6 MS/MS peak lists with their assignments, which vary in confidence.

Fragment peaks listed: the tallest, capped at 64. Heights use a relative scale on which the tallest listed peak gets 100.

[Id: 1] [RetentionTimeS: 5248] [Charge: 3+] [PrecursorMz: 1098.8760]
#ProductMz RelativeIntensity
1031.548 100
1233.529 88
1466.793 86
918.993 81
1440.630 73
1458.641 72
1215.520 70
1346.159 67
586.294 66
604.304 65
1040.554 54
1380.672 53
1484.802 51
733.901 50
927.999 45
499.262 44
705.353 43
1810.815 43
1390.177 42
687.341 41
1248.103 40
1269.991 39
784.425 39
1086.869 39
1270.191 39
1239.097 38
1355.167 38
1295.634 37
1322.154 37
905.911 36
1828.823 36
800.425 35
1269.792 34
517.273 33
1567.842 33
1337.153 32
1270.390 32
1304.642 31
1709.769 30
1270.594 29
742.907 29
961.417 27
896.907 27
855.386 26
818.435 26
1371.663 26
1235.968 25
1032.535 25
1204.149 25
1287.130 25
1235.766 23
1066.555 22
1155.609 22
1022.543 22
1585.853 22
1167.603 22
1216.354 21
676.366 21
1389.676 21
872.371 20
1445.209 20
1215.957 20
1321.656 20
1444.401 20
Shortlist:
- FGAMGGGGPSAAGGGTPQPTATPTLNQLLTSPSS(-18.01)AR | 0.10
- FGAMGGGGPSAAGGGTPQPTATPTLNQLLTSPS(-18.01)SAR | 0.10
- FGAMGGGGPSAAGGGTPQPTATPTLNQLLTS(-18.01)PSSAR | 0.10
- anything else | 0.70
Peak labels for the leading candidate: 499.26 y5, 586.29 y6, 676.37 y13-H2O++, 687.34 y7, 733.90 y14++, 784.43 y15++, 800.43 y8, 872.37 b11-H2O, 918.99 y18++, 961.42 b12, 1022.54 y20-H2O++, 1031.55 y20++, 1155.61 y11, 1167.60 y24++, 1215.52 b16-H2O, 1233.53 b16, 1440.63 b18-H2O, 1458.64 b18, 1466.79 y14, 1567.84 y15, 1709.77 b21-H2O, 1810.82 b22-H2O, 1828.82 b22

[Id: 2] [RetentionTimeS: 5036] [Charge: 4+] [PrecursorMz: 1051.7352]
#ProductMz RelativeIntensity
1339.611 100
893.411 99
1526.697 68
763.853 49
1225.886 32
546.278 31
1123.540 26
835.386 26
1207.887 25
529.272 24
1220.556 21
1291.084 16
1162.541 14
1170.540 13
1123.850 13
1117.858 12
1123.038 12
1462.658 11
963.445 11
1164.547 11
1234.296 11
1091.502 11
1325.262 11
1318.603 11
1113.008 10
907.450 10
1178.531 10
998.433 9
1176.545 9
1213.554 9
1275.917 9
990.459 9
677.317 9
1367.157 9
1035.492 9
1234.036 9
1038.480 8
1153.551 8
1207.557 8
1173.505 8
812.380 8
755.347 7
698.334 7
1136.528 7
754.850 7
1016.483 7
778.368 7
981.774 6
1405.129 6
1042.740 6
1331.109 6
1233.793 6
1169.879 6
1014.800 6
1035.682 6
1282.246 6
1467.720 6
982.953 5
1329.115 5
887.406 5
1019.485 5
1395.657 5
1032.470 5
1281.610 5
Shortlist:
- DRVSAPPGSSAQQNMPPQMMGGPIQASAEVAQQGTMWQGR, carrying a sodium ion in place of a proton (+21.982 Da) at an undetermined site | 0.40
- anything else | 0.60
Peak labels: 529.27 b5, 546.28 y4, 677.32 y5, 698.33 b14++, 754.85 b15-H2O++, 755.35 b15-NH3++, 763.85 b15++, 778.37 y6, 812.38 b16++, 835.39 y7, 963.45 y8, 990.46 b19++, 1038.48 y20-H2O++, 1091.50 y9, 1136.53 b12-NH3, 1153.55 b12, 1162.54 y10, 1178.53 y22++, 1234.04 y23-NH3++, 1281.61 b13, 1291.08 y24++, 1331.11 y25-NH3++, 1339.61 y25++, 1395.66 b14, 1405.13 y26++, 1526.70 b15

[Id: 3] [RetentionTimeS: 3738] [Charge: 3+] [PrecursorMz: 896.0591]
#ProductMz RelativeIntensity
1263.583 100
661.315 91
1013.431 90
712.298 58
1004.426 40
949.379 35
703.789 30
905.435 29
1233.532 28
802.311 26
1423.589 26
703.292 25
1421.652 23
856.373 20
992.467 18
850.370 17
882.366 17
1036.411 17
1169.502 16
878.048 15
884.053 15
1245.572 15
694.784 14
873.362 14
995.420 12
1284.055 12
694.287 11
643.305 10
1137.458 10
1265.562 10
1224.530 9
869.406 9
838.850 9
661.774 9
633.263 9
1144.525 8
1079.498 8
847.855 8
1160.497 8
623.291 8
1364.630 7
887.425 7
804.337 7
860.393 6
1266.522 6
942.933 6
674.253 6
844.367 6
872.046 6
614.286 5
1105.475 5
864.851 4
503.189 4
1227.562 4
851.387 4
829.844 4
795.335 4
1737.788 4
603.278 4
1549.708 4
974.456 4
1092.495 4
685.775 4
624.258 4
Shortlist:
- HDSYGNQFSTQGTPSSSPFPSQQTT | 0.99
Theoretical neutral mass: 2685.1579 Da; Precursor mass error: -0.9 ppm; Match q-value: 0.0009; Specificity: one end was not made by the enzyme; Residues the ladder does not order: D2-Y4, G5-N6, P14-S15, P18-F19, P20-S21
Peak labels: 503.19 b4, 603.28 int. PSSSPF, 624.26 b11-H2O++, 633.26 b11++, 643.31 y6-H2O, 661.32 y6, 661.77 b12++, 674.25 b6, 703.29 b13-H2O++, 703.79 b13-NH3++, 712.30 b13++, 795.34 b15-H2O++, 802.31 b7, 804.34 b15++, 838.85 b16-H2O++, 847.86 b16++, 850.37 y24+++, 882.37 b17-H2O++, 887.43 y8-H2O, 905.44 y8, 949.38 b8, 974.46 y9-H2O, 992.47 y9, 1004.43 b19-H2O++, 1013.43 b19++, 1036.41 b9, 1079.50 y10, 1105.48 b21++, 1137.46 b10, 1160.50 b22-H2O++, 1169.50 b22++, 1224.53 b23-H2O++, 1233.53 b23++, 1245.57 y12-H2O, 1263.58 y12, 1284.06 b24++, 1364.63 y13, 1421.65 y14, 1423.59 b13, 1549.71 y15, 1737.79 y17

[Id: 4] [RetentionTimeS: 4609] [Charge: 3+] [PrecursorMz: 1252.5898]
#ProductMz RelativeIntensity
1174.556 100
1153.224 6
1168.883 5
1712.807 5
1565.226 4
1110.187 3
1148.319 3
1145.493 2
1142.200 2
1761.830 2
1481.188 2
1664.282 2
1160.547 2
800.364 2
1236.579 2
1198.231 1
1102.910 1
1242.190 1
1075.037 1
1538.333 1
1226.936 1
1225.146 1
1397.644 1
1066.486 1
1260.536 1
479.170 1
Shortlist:
- YAPPPTPAPATQM(+15.99)PSTPGFVGYNPYSHLAYNNYR | 0.60
- anything else | 0.40
Peak labels: 800.36 y6, 1066.49 y18++, 1142.20 y31+++, 1160.55 y20++, 1174.56 y32+++, 1198.23 y33+++, 1397.64 y11, 1481.19 y26++, 1565.23 y28++, 1664.28 y30++, 1712.81 y31++, 1761.83 b18-NH3

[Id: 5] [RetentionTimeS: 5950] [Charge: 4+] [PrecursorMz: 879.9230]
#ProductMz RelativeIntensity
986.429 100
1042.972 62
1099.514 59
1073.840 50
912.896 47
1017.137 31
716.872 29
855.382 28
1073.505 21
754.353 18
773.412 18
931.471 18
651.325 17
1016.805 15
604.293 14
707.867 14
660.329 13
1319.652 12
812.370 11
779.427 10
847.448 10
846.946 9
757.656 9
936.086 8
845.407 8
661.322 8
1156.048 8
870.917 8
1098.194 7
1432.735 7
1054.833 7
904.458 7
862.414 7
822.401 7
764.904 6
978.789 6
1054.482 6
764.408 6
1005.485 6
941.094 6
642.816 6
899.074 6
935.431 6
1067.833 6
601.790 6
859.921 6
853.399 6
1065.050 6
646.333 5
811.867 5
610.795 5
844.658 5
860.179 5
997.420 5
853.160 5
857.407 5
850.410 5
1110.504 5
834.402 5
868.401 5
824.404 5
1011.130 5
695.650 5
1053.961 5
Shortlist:
- AGGLGLNLQSADTVIIFDSDWNPHQDLQAQDR with a sodium ion in place of a proton (+21.982 Da); the site is not settled | 0.40
- anything else | 0.60
Peak labels: 604.29 y10++, 695.65 y17+++, 754.35 y12++, 811.87 y13++, 845.41 y7, 855.38 y14++, 912.90 y15++, 941.09 y24+++, 978.79 y25+++, 986.43 y16++, 1016.81 y26+++, 1017.14 y26+++ isotope, 1042.97 y17++, 1073.51 y28+++, 1073.84 y28+++ isotope, 1099.51 y18++, 1319.65 b14, 1432.74 b15

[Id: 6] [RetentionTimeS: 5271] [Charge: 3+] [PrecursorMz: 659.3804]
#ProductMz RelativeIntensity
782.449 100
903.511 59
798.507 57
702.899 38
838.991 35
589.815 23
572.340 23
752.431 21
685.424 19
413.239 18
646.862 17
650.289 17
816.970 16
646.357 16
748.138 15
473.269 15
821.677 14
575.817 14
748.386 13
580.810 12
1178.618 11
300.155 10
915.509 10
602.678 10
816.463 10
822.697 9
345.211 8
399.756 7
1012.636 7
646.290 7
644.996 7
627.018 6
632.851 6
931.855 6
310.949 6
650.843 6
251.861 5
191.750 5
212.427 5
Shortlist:
- GLELPVMSHTILLVQPTK | 0.99
Theoretical neutral mass: 1975.1176 Da; Precursor mass error: +0.9 ppm; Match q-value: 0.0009; Specificity: one end was not made by the enzyme; Residues the ladder does not order: G1-L2, P5-H9, T10-I11, P16-T17
Peak labels: 300.16 b3, 345.21 y3, 399.76 y7++, 413.24 b4, 473.27 y4, 572.34 y5, 580.81 b11-H2O++, 589.82 b11++, 602.68 y16+++, 646.36 b12++, 646.86 b12++ isotope, 685.42 y6, 702.90 b13++, 752.43 b14++, 782.45 y14++, 798.51 y7, 816.46 b15++, 816.97 b15++ isotope, 838.99 y15++, 903.51 y16++, 915.51 b17++, 1012.64 y9, 1178.62 b11

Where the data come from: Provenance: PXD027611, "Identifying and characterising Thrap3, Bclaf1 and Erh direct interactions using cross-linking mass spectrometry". In terms of species, the sample is from Mus musculus. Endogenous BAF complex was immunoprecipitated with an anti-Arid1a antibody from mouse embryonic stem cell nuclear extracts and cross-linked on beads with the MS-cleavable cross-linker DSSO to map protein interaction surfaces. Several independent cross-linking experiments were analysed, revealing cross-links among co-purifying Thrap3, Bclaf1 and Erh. Recorded for this sample: strain: mouse embryonic stem cells; material: nuclear extract; treatment: DSSO cross-linking; extract: anti-ARID1A immunoprecipitation, high-pH reversed-phase fractionated. Digestion enzyme: trypsin. Which instrument and fragmentation? Orbitrap Fusion Lumos and CID.